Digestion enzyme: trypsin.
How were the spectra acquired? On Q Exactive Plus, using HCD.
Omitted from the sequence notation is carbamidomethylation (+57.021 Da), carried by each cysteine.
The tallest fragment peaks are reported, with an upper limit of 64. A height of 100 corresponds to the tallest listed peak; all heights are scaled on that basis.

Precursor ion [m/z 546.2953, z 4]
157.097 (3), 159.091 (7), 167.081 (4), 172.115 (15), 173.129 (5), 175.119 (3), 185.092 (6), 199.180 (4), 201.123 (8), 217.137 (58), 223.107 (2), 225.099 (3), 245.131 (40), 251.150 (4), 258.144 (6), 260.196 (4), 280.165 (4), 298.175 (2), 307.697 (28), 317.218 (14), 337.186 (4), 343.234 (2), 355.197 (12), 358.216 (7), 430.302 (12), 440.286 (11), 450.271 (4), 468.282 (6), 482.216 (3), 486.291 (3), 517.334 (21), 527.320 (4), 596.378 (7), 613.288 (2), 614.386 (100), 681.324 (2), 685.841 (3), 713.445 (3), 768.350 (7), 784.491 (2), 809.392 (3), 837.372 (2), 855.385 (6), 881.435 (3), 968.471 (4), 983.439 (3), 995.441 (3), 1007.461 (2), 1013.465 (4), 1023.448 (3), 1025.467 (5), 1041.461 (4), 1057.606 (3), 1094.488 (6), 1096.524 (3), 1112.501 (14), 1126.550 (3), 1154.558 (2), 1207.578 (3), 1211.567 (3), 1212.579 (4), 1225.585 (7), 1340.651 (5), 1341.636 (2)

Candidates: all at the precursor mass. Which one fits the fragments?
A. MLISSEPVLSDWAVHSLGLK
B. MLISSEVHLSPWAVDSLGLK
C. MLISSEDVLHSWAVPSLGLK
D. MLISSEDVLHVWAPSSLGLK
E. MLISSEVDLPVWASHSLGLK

Answer: C
For the b and y ions, the match counts are 6 for A, 6 for B, 10 for C, 7 for D and 6 for E.

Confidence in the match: 0.99
Peaks accounted for:
mz,ion
260.196,y2
317.218,y3
430.302,y4
517.334,y5
614.386,y6
307.697,y6^2
784.491,y8
1057.606,y10
245.131,b2
358.216,b3
596.378,y6-18
217.137,a2
157.097,PS-28 internal
167.081,PS-18 internal
173.129,IS-28 internal
185.092,PS internal
201.123,IS internal
225.099,HS internal
251.150,LH internal
258.144,SLG internal
280.165,PSL-18 internal
298.175,PSL internal
355.197,AVPS internal
468.282,PSLGL internal
482.216,HSWA internal
159.091,immonium W